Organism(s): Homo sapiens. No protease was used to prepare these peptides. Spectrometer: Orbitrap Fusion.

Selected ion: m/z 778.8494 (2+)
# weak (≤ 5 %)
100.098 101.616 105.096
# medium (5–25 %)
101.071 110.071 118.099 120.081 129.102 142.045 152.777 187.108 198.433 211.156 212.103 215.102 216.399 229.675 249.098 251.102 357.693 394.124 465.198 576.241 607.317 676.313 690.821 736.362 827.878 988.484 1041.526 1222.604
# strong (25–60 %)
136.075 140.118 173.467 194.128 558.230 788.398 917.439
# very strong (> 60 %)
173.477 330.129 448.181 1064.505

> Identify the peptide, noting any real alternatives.
VDDYFELVQHEY
Conf.: 0.99

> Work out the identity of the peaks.
y3+ at 448.18 | b3+ at 330.13 | y8+ at 1064.51 | immonium Y at 136.08 | y7+ at 917.44 | y6+ at 788.40 | y4-H2O+ at 558.23 | DDY internal at 394.12 | y4+ at 576.24 | immonium F at 120.08 | a2+ at 187.11 | b2+ at 215.10 | immonium Q at 101.07 | immonium H at 110.07

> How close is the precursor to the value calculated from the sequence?
The theoretical m/z is 778.8488, which gives an error of +0.7 ppm.

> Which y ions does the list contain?
y3, y4, y6, y7 and y8.